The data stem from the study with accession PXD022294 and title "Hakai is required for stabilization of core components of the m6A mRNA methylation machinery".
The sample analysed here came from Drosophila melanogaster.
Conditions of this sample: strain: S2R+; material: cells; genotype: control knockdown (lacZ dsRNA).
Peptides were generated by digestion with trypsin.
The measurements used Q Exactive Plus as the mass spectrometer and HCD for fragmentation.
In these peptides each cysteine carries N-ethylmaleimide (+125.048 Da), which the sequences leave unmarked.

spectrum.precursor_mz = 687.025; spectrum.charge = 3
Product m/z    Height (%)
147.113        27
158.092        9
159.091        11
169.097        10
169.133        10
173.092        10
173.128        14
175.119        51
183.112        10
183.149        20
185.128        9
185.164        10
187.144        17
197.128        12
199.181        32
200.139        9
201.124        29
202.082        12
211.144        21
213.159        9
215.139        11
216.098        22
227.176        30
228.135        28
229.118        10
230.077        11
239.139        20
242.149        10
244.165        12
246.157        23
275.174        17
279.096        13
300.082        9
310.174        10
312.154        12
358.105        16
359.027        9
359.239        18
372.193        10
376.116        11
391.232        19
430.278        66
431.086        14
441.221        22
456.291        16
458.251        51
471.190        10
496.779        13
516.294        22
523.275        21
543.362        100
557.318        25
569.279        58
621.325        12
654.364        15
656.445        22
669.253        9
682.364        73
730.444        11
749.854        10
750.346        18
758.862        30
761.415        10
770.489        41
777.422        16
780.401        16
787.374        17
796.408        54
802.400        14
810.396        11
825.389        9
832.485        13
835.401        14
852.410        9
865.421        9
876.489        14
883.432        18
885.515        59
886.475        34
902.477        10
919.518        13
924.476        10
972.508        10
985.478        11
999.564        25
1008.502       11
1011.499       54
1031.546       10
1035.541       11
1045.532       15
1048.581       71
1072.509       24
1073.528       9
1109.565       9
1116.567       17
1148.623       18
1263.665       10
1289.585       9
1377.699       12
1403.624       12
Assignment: (+42.01)-RQNQINSQYDNLLALAR, probability 75%
Measured neutral mass: 2058.053 Da
Annotation: y1 175.12 | y2 246.16 | y3 359.24 | y4 430.28 | y5 543.36 | y6 656.45 | y7 770.49 | y8 885.52 | y9 1048.58 | y11 1263.67 | b3 441.22 | b4 569.28 | b5 682.36 | b6 796.41 | b7 883.43 | b8 1011.50 | b10 1289.59 | b11 1403.62 | b12^2 758.86 | y1-17 158.09 | y9-17 1031.55 | b7-18 865.42 | b12-18^2 749.85 | b12-17^2 750.35 | a5 654.36 | LA internal 185.13 | LL-28 internal 199.18 | IN-28 internal 200.14 | NS internal 202.08 | SQ internal 216.10 | LL internal 227.18 | IN internal 228.14 | DN internal 230.08 | QI internal 242.15 | YD internal 279.10